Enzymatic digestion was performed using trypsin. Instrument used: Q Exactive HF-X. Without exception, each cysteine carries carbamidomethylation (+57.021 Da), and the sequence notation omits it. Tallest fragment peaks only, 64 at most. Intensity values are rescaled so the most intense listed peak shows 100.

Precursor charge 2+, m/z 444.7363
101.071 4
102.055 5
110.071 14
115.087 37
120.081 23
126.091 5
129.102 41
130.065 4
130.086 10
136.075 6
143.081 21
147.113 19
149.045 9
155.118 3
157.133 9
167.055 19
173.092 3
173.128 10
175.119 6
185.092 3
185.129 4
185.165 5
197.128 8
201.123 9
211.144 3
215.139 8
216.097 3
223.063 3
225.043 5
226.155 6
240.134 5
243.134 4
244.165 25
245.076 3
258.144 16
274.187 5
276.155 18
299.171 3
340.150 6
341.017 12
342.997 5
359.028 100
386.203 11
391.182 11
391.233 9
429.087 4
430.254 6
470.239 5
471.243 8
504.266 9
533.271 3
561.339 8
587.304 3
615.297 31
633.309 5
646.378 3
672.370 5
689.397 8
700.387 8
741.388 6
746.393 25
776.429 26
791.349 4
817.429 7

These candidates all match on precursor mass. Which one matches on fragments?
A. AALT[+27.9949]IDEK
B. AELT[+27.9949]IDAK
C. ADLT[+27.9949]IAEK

AALT[+27.9949]IDEK, choice A. b and y ions matched in the spectrum: 8 for A, 2 for B and 3 for C.

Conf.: highly likely, 90%
Identified fragments: 102.055: imm. E | 115.087: a2 | 129.102: y1-H2O | 130.086: y1-NH3 | 143.081: b2 | 147.113: y1 | 258.144: y2-H2O | 276.155: y2 | 391.182: y3 | 471.243: internal LT[+27.9949]ID | 504.266: y4 | 615.297: y5-H2O | 633.309: y5 | 746.393: y6 | 817.429: y7